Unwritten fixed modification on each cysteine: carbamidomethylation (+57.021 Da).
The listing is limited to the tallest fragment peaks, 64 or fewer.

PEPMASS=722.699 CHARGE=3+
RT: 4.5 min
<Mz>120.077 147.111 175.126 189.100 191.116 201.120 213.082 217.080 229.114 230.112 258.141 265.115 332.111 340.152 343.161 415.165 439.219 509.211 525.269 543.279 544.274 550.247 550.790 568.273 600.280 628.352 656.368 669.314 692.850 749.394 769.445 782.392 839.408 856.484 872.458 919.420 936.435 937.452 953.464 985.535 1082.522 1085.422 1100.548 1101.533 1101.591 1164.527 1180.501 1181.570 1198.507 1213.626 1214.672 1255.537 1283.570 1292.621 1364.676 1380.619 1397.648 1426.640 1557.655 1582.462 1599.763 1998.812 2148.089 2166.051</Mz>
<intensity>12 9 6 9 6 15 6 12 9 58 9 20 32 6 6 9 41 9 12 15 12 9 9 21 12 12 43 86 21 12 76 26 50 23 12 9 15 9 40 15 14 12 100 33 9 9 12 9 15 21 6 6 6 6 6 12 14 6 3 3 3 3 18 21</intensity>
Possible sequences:
1. KGVEEIISEDLNGLTEYEK (prob. 0.99)
Molecular formula: C94H152N22O36 | Calculated mass: 2165.0740 Da | Intensity explained: 65% | Bonds covered: 12 of 18 | Observed mass: 2165.075 Da | Stretches of unproven order: K1-E5, T15-E16, Y17-E18
Explained peaks: y1 = 147.111, internal SE = 217.080, y2-H2O = 258.141, internal SED = 332.111, internal DLN = 343.161, y3 = 439.219, b5-H2O = 525.269, b5 = 543.279, y4-H2O = 550.247, b6 = 656.368, y5 = 669.314, b13^2 = 692.850, b14^2 = 749.394, b7 = 769.445, y6 = 782.392, y7 = 839.408, b8 = 856.484, y8-NH3 = 936.435, b17-NH3^2 = 937.452, y8 = 953.464, b9 = 985.535, b10-H2O = 1082.522, b10 = 1100.548, y10-NH3 = 1164.527, y10 = 1181.570, b11 = 1213.626, y11-H2O = 1292.621, y12-NH3 = 1380.619, y12 = 1397.648

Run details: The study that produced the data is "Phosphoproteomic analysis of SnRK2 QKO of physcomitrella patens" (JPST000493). The sample: organism: Physcomitrella patens. Peptides were produced with trypsin as the protease. The instrument was TripleTOF 5600.